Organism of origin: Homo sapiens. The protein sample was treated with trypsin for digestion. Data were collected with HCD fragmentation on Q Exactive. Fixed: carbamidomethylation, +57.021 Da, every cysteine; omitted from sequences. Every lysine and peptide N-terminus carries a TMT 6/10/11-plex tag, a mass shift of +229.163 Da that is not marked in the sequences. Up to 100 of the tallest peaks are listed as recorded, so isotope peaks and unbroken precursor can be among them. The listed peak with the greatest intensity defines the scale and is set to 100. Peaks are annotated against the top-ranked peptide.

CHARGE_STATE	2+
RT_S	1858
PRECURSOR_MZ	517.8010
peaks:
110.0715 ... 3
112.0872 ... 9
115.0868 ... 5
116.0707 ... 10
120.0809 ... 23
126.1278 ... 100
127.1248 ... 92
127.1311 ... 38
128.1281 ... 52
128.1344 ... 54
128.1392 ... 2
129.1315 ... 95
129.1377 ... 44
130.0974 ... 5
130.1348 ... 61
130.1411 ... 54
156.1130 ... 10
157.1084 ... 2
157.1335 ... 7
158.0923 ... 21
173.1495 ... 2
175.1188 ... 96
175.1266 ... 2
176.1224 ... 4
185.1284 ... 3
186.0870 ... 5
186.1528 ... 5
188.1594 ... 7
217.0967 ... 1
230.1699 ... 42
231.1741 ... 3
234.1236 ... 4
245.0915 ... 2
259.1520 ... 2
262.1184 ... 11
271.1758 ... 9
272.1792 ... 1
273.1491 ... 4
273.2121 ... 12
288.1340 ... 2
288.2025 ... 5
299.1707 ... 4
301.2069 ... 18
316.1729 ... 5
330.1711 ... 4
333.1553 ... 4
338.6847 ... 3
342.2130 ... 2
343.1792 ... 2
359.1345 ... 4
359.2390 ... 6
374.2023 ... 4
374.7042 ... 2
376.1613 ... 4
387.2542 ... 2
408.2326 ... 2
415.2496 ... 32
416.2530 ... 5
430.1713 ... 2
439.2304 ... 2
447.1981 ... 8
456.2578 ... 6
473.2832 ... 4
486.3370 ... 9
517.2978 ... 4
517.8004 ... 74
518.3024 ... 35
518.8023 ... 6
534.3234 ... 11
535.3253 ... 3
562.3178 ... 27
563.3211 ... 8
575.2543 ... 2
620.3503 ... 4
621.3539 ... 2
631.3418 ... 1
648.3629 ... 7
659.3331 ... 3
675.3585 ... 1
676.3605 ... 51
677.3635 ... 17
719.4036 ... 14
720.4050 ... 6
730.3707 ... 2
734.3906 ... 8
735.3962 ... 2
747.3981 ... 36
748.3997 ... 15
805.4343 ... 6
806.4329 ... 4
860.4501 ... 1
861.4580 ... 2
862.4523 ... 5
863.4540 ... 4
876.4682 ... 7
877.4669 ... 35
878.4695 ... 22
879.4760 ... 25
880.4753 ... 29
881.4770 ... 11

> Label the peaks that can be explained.
112.0872 imm(R-NH3), 120.0809 imm(F), 126.1278 reporter ion, 127.1248 reporter ion, 127.1311 reporter ion, 128.1281 reporter ion, 128.1344 reporter ion, 128.1392 reporter ion, 129.1315 reporter ion, 129.1377 reporter ion, 130.1348 reporter ion, 130.1411 reporter ion, 157.1084 y1-H2O, 157.1335 internal AI-CO, 158.0923 y1-NH3, 175.1188 y1, 176.1224 y1 M+1, 185.1284 internal AI, 186.0870 internal NA, 230.1699 tag ion, 231.1741 tag ion M+1, 234.1236 internal NF-CO, 262.1184 internal NF, 271.1758 y2-NH3, 272.1792 y2-NH3 M+1, 273.2121 a1, 288.2025 y2, 299.1707 internal NAI, 301.2069 b1, 333.1553 internal FNA, 342.2130 y3-NH3, 359.2390 y3, 376.1613 internal NFN, 387.2542 a2, 415.2496 b2, 416.2530 b2 M+1, 447.1981 internal NFNA, 456.2578 y4-NH3, 473.2832 y4, 517.8004 p++, 518.3024 p++ M+1, 518.8023 p++ M+2, 534.3234 a3, 535.3253 a3 M+1, 562.3178 b3, 563.3211 b3 M+1, 620.3503 y5, 621.3539 y5 M+1, 648.3629 a4, 659.3331 b4-NH3, 676.3605 b4, 677.3635 b4 M+1, 719.4036 a5, 720.4050 a5 M+1, 730.3707 b5-NH3, 734.3906 y6, 735.3962 y6 M+1, 747.3981 b5, 748.3997 b5 M+1

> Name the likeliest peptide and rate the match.
  ANFNAIR [99%]

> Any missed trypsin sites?
No.

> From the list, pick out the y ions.
y1, y2, y3, y4, y5 and y6.